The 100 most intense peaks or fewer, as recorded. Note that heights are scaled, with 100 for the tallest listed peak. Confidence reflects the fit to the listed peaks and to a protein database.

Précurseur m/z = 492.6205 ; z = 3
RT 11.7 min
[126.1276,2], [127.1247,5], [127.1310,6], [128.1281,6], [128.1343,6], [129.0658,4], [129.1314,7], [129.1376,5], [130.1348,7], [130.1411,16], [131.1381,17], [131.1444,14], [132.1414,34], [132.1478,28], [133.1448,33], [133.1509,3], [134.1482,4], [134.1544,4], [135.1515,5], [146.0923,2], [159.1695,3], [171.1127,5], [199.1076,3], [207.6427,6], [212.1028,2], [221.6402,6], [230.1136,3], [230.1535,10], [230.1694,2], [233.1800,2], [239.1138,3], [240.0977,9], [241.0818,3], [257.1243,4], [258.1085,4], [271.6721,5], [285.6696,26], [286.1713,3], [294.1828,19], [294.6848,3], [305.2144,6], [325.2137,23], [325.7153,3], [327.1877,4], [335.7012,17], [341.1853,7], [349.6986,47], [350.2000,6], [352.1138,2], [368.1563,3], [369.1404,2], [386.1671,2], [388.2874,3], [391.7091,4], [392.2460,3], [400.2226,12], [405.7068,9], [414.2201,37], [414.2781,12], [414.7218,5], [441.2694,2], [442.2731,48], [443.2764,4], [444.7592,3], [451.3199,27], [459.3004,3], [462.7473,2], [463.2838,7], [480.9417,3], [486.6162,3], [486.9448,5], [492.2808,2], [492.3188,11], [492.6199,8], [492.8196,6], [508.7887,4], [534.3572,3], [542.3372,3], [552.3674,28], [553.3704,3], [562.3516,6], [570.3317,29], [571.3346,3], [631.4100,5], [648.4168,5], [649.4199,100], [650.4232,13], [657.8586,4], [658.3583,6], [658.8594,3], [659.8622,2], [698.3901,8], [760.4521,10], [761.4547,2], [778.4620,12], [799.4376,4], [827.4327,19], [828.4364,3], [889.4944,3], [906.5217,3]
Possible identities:
* [TMTpro]-HQQEPTK[TMTpro] (confidence 99%)
Mods: a TMTpro tag on the N-terminus and a TMTpro tag on K7
Molecular formula: C52[13C]14H108N14[15N]4O19
Monoisotopic mass: 1474.8389 Da
Error: +0.5 ppm
Share of listed intensity explained: 82%
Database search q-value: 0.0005
Protein: VPS35 endosomal protein-sorting factor-like (Vps35l, Q8BWQ6)
Location: 596-602
Species: Mus musculus
Neutral mass: 1474.840 Da
Residues whose order the peaks leave open: none
Fragment assignments: [(126.1276, "reporter ion"), (127.1247, "reporter ion"), (127.1310, "reporter ion"), (128.1281, "reporter ion"), (128.1343, "reporter ion"), (129.1314, "reporter ion"), (129.1376, "reporter ion"), (130.1348, "reporter ion"), (130.1411, "reporter ion"), (131.1381, "reporter ion"), (131.1444, "reporter ion"), (132.1414, "reporter ion"), (132.1478, "reporter ion"), (133.1448, "reporter ion"), (133.1509, "reporter ion"), (134.1482, "reporter ion"), (134.1544, "reporter ion"), (135.1515, "reporter ion"), (171.1127, "internal PT-CO"), (199.1076, "internal PT"), (221.6402, "b1++"), (230.1136, "internal QE-CO"), (240.0977, "internal QE-H2O"), (257.1243, "internal QQ"), (258.1085, "internal QE"), (285.6696, "b2++"), (286.1713, "b2++ isotope"), (305.2144, "cleaved tag"), (325.2137, "y3++"), (325.7153, "y3++ isotope"), (341.1853, "b3-NH3++"), (349.6986, "b3++"), (350.2000, "b3++ isotope"), (368.1563, "internal QQE-H2O"), (386.1671, "internal QQE"), (405.7068, "b4-NH3++"), (414.2201, "b4++"), (414.2781, "a1"), (414.7218, "b4++ isotope"), (442.2731, "b1"), (443.2764, "b1 isotope"), (444.7592, "y5-H2O++"), (451.3199, "y1"), (462.7473, "b5++"), (486.6162, "p-H2O+++"), (486.9448, "p-NH3+++"), (492.6199, "p+++"), (508.7887, "y6-H2O++"), (534.3572, "y2-H2O"), (542.3372, "a2"), (552.3674, "y2"), (553.3704, "y2 isotope"), (570.3317, "b2"), (571.3346, "b2 isotope"), (631.4100, "y3-H2O"), (649.4199, "y3"), (650.4232, "y3 isotope"), (698.3901, "b3"), (760.4521, "y4-H2O"), (761.4547, "y4-H2O isotope"), (778.4620, "y4"), (799.4376, "a4"), (827.4327, "b4"), (828.4364, "b4 isotope"), (889.4944, "y5-NH3"), (906.5217, "y5")]

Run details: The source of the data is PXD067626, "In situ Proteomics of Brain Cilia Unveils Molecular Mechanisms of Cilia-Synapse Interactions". The sample was prepared from Mus musculus. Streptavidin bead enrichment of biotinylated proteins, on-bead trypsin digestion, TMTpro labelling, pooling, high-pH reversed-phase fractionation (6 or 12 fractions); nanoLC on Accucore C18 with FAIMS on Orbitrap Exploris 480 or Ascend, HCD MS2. Sample details: extract: streptavidin-enriched biotinylated proteins; fraction: fraction 4. The proteins underwent trypsin digestion. Fragmentation technique: HCD.